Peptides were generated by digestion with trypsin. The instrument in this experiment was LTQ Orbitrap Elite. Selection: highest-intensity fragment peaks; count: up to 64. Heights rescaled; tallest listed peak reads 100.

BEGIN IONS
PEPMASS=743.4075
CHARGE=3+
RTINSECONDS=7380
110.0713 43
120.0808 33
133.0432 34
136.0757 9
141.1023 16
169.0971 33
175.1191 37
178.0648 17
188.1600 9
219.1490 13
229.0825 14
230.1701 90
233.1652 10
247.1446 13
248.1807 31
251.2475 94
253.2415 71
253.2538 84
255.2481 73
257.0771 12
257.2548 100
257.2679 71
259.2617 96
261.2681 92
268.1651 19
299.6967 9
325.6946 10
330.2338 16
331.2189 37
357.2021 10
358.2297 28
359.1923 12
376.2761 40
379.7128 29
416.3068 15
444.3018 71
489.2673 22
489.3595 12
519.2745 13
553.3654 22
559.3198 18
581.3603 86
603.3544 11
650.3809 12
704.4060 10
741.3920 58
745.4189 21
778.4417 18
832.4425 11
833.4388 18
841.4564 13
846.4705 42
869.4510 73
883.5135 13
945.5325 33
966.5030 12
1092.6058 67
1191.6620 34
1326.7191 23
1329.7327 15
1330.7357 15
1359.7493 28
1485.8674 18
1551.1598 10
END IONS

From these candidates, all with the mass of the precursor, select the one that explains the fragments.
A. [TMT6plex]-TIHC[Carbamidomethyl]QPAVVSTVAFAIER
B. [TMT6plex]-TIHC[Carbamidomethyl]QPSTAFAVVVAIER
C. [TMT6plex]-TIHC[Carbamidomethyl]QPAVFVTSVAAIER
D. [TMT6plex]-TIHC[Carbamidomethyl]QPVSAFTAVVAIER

It is C, [TMT6plex]-TIHC[Carbamidomethyl]QPAVFVTSVAAIER. Matched b and y fragment ions: 11 for A, 8 for B, 13 for C and 8 for D.

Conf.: confident
Interpreted peaks: 110.07 is immonium H | 120.08 is immonium F | 133.04 is immonium C(cam) | 175.12 is y1 | 230.17 is intact tag | 268.17 is int(PAV) | 331.22 is b1 | 359.19 is int(TSVA) | 416.31 is a2 | 444.30 is b2 | 519.27 is b7^2 | 553.37 is a3 | 559.32 is y5 | 581.36 is b3 | 741.39 is b4 | 745.42 is y7 | 841.46 is a5 | 846.47 is y8 | 869.45 is b5 | 945.53 is y9 | 966.50 is b6 | 1092.61 is y10